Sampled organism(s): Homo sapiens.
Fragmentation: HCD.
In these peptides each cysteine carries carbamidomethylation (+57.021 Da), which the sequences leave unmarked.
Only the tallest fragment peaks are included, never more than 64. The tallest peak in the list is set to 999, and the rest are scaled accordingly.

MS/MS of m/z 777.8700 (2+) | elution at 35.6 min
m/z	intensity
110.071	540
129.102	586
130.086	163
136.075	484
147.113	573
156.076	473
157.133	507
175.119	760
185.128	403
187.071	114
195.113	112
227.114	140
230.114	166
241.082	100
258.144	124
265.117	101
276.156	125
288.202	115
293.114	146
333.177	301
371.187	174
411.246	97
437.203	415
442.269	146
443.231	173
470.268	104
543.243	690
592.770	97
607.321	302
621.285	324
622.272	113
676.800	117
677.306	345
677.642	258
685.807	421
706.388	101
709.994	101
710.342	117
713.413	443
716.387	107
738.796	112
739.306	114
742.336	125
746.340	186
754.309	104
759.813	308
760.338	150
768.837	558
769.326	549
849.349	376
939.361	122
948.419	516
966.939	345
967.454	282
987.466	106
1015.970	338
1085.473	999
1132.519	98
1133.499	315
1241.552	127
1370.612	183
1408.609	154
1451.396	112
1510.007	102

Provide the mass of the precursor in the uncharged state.
Taking the proton mass 1.00728 off the m/z and then multiplying by 2 gives 1553.725 Da.

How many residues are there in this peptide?
14 residues in total.

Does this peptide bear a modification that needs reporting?
No, none.

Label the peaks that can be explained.
110.071 is imm H | 129.102 is y1-H2O | 130.086 is y1-NH3 | 147.113 is y1 | 157.133 is a2 | 185.128 is b2 | 187.071 is EG internal | 258.144 is y2-H2O | 276.156 is y2 | 333.177 is y3 | 371.187 is b4 | 442.269 is a5 | 470.268 is b5 | 543.243 is y9(2+) | 592.770 is y10(2+) | 607.321 is b6 | 621.285 is y11(2+) | 676.800 is y12-H2O(2+) | 677.306 is y12-NH3(2+) | 685.807 is y12(2+) | 706.388 is b7 | 742.336 is y13(2+) | 849.349 is y7 | 948.419 is y8 | 1085.473 is y9 | 1241.552 is y11 | 1370.612 is y12 | 1408.609 is b13

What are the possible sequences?
- ALEGVHVEEEEGEK - almost certain